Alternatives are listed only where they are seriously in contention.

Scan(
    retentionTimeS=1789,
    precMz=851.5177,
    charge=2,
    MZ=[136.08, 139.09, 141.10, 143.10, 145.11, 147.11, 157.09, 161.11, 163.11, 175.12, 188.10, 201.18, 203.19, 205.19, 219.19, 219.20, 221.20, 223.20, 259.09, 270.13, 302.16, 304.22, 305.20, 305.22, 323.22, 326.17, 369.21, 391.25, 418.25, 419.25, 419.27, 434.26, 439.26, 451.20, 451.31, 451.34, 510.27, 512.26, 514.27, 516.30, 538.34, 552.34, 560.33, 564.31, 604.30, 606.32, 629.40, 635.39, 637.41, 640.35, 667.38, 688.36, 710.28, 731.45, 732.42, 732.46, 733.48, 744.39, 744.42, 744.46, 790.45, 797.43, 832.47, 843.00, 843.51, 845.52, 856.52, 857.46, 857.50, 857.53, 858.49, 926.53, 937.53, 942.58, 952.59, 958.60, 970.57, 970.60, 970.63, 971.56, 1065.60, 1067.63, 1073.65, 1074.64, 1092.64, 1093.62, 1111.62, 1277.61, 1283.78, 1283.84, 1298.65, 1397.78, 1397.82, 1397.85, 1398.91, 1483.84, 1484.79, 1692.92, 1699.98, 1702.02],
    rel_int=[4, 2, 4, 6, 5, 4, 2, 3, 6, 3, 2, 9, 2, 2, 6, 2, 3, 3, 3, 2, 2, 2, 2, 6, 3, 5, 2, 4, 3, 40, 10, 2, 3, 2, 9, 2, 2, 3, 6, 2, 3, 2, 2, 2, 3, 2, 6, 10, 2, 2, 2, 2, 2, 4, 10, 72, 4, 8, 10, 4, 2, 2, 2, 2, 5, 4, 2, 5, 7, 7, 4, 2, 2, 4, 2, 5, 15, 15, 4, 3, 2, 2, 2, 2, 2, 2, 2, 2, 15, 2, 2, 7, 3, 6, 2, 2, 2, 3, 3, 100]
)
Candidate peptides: {"[iTRAQ8plex]-NPLDLLPPSK[iTRAQ8plex]": "near certain, 99%"}
Modifications: an iTRAQ 8-plex tag on the N-terminus and an iTRAQ 8-plex tag on K10; Molecular formula: C64[13C]14H132N18[15N]2O21; Calculated monoisotopic mass: 1701.0286 Da; Explained intensity: 52%; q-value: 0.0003; Residues whose order the peaks leave open: none
Marked peaks:
m/z 451.31: y1
m/z 538.34: y2
m/z 635.39: y3
m/z 732.46: y4
m/z 845.52: y5
m/z 958.60: y6
m/z 1073.65: y7
m/z 1283.78: y9
m/z 419.25: b1
m/z 516.30: b2
m/z 629.40: b3
m/z 744.42: b4
m/z 857.50: b5
m/z 970.60: b6
m/z 1067.63: b7
m/z 952.59: b6-18
m/z 391.25: a1
m/z 843.00: precursor-17^2
m/z 1702.02: precursor

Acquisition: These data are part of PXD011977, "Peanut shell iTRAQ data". The sample was prepared from Arachis hypogaea. Digestion of the proteins employed trypsin. Recorded on TripleTOF 5600.